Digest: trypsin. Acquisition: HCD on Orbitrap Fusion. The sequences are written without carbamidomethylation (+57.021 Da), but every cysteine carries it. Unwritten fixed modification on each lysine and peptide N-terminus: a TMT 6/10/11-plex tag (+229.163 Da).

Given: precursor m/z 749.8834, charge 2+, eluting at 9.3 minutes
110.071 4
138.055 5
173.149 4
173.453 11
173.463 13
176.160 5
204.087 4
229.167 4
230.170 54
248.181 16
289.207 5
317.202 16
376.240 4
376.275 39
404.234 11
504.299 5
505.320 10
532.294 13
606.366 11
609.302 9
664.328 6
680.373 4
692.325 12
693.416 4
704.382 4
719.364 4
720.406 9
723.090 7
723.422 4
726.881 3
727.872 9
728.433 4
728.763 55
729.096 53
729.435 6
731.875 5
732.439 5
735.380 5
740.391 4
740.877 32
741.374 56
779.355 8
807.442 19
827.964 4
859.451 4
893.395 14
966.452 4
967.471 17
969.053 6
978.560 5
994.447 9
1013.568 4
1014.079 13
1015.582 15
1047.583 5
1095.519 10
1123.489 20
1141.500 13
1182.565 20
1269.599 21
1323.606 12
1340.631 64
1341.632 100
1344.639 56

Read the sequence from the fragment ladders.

The precursor ion (m/z 749.8834, charge 2+) has a neutral mass of 1497.752 Da.

With water plus a proton (19.018) as the starting point, the y ladder from the C-terminus reads:
y1 376.275: +357.257 = K(+229.16)
y2 505.320: +129.045 = E
y3 606.366: +101.046 = T
y4 720.406: +114.040 = N
y5 807.442: +87.036 = S
y6 967.471: +160.029 = C(+57.02)
y8 1182.565: +215.094 = a gap consistent with N + T, or Q + S
Gap between the last y ion and the whole peptide (MH+): 316.19 = S with the terminal +229.16

Reading from the N-terminal end, the b series starts at a proton (1.007):
b1 317.202: +316.195 = S with the terminal +229.16
b2 404.234: +87.032 = S
b3 532.294: +128.060 = Q
b4 692.325: +160.031 = C(+57.02)
b5 779.355: +87.030 = S
b6 893.395: +114.040 = N
b7 994.447: +101.052 = T
b8 1123.489: +129.042 = E
Spacing between the final b ion and MH+ minus water: 357.26 = K(+229.16)

Matched peptide: SSQCSNTEK. Calculated mass: 1497.750 Da.

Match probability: 99%
Peaks accounted for:
y1 376.28
y2 505.32
y3 606.37
y4 720.41
y5 807.44
y6 967.47
y8 1182.57
b1 317.20
b2 404.23
b3 532.29
b4 692.33
b5 779.36
b6 893.40
b7 994.45
b8 1123.49
a1 289.21
a2 376.24
a3 504.30
a4 664.33
a7 966.45
precursor-H2O++ 740.88
precursor-NH3++ 741.37
tag ion 230.17